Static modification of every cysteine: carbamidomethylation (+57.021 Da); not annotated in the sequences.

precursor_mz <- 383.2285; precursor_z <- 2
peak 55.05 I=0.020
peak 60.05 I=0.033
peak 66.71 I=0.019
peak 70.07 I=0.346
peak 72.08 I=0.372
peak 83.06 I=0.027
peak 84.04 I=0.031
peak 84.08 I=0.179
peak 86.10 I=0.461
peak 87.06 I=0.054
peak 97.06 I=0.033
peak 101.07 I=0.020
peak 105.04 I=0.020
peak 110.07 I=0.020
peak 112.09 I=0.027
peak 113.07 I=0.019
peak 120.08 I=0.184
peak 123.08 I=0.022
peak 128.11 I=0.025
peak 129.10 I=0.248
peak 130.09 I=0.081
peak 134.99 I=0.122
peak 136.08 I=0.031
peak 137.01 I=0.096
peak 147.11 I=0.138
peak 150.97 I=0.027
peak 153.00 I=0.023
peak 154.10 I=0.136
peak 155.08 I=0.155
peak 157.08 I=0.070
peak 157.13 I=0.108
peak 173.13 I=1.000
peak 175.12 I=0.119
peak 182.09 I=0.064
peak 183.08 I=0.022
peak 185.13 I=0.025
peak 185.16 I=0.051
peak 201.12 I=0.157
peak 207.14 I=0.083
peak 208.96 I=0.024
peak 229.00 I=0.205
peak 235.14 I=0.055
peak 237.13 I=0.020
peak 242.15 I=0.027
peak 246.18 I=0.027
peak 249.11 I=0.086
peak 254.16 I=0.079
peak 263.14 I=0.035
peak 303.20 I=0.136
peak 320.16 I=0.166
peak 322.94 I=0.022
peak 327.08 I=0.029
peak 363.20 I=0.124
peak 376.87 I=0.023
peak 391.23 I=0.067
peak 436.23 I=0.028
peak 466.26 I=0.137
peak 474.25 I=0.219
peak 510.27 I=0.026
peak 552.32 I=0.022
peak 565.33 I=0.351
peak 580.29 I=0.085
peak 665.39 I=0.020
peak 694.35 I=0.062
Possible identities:
* SIVYGVK: 99%
Formula: C36H60N8O10
Theoretical neutral mass: 764.4432 Da
Precursor mass error: -1.0 ppm
Matched intensity: 54%
Bond coverage: 5 of 6
Neutral mass: 764.442 Da
Stretches of unproven order: S1-I2
Fragment annotation: 173.13 a2 | 86.10 immonium L/I | 72.08 immonium V | 565.33 y5 | 129.10 y1-18 | 84.08 immonium K-17 | 320.16 internal VYG | 201.12 b2 | 147.11 y1 | 466.26 y4 | 303.20 y3 | 130.09 y1-17 | 235.14 internal VY-28 | 263.14 internal VY | 60.05 a1 | 136.08 immonium Y | 246.18 y2

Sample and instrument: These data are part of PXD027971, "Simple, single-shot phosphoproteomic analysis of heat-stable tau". Species in the dataset: Macaca mulatta and Rattus norvegicus. Sample details: material: dorsolateral prefrontal cortex; time: 7 years of age; age group: young; extract: heat-stable fraction, total lysate (unenriched). The protease used was trypsin. Mass spectrometer: Q Exactive.